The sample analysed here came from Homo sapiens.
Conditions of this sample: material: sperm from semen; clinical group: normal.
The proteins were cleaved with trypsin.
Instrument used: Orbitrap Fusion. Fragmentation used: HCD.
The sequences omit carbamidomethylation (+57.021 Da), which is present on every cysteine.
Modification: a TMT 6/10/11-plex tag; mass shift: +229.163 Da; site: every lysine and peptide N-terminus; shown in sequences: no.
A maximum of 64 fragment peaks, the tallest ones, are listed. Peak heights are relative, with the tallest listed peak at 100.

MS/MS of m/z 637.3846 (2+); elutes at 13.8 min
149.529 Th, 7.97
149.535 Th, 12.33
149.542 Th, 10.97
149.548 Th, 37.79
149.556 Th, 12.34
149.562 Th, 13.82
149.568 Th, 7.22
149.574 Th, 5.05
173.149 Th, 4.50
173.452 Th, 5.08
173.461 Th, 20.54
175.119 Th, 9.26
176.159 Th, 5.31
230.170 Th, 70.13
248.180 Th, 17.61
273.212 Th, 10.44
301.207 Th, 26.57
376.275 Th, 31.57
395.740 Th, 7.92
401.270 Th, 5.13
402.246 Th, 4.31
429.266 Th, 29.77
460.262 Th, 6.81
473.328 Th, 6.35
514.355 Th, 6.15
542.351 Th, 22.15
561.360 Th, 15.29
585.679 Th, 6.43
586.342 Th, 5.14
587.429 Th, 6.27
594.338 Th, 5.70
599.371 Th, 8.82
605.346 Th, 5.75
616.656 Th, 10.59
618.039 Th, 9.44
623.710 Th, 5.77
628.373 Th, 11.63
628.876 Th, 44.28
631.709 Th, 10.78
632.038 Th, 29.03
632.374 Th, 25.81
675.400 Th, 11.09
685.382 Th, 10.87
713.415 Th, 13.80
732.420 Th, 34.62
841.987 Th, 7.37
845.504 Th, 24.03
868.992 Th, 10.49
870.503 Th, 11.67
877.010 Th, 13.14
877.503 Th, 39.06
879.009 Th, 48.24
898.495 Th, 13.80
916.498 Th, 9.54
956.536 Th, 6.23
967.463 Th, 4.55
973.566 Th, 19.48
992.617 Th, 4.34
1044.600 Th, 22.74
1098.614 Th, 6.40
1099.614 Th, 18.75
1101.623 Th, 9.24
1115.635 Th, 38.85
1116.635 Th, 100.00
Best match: AQLGNGQK, 99%
PTMs: only the fixed ones
Calculated mass: 1272.7556 Da
Explained intensity: 38%
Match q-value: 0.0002
Residues the ladder does not order: G6-Q7
Peak annotations: tag ion 230.170, a1 273.212, b1 301.207, y1 376.275, a2 401.270, b2 429.266, a3 514.355, b3 542.351, y3 561.360, b4 599.371, precursor-NH3 2+ 628.876, y4 675.400, b5 713.415, y5 732.420, y6 845.504, a7 870.503, b7 898.495, y7-NH3 956.536, y7 973.566